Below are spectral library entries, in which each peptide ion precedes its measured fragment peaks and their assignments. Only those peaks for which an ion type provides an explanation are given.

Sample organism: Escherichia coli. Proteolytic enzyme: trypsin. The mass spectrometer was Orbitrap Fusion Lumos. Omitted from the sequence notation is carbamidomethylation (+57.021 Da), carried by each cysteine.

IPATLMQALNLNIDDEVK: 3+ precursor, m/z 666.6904
-----
183.149 [81] a2
200.139 [259] internal-LN-CO
215.139 [98] internal-TL
228.134 [394] internal-LN
246.181 [250] y2
252.134 [105] internal-PAT-H2O
260.107 [81] internal-MQ
270.145 [99] internal-PAT
357.213 [129] y3-H2O
360.104 [141] internal-DDE
365.219 [110] b4-H2O
375.224 [104] y3
383.229 [245] b4
468.317 [84] a5
473.188 [97] internal-IDDE
478.302 [82] b5-H2O
490.251 [266] y4
496.313 [305] b5
514.269 [158] internal-PATLM
605.278 [566] y5
627.353 [243] b6
642.327 [237] internal-PATLMQ
718.362 [484] y6
755.413 [508] b7
808.438 [124] b8-H2O
809.427 [126] b8-NH3
815.379 [170] y7-NH3
826.449 [901] b8
832.405 [1000] y7
939.534 [150] b9
945.487 [403] y8
1042.504 [158] y9-NH3
1053.577 [277] b10
1059.532 [590] y9
1172.614 [83] y10
-----
Match probability: 0.99